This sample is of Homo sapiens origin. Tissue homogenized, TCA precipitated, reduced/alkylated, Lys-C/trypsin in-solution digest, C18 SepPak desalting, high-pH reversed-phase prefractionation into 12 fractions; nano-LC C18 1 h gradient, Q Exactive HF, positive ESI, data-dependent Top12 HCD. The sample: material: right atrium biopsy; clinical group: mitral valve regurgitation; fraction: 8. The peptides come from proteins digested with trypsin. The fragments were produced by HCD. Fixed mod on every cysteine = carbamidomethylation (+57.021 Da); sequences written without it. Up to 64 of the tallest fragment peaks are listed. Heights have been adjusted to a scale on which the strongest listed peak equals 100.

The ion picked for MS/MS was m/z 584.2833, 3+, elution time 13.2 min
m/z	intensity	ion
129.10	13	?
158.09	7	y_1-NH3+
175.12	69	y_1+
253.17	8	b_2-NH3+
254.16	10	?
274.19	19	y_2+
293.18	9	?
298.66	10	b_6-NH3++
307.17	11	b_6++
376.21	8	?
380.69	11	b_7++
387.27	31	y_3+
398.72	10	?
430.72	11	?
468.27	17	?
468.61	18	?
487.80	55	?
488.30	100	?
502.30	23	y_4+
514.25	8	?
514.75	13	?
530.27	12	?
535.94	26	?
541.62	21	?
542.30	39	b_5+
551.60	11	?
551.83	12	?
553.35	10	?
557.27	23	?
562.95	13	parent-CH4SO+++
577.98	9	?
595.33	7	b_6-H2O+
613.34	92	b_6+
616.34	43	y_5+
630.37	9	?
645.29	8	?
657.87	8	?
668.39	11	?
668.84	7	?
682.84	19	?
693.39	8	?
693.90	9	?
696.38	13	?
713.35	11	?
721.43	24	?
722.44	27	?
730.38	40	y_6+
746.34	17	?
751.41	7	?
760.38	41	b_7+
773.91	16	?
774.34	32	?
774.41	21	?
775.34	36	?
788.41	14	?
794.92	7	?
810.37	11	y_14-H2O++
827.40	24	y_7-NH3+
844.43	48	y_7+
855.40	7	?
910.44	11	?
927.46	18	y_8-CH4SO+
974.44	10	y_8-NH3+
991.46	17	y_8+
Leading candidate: LRASNAM[Oxidation]M[Oxidation]NNNDLVR (very strong, 99%)
Formula: C68H119N25O25S2; Monoisotopic mass: 1749.8250 Da; Explained intensity: 45%; Bond coverage: 10 of 14; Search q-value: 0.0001; Protein: Tropomodulin-1 (TMOD1, P28289); Location: 326-340; Organism: Homo sapiens; Neutral mass: 1749.828 Da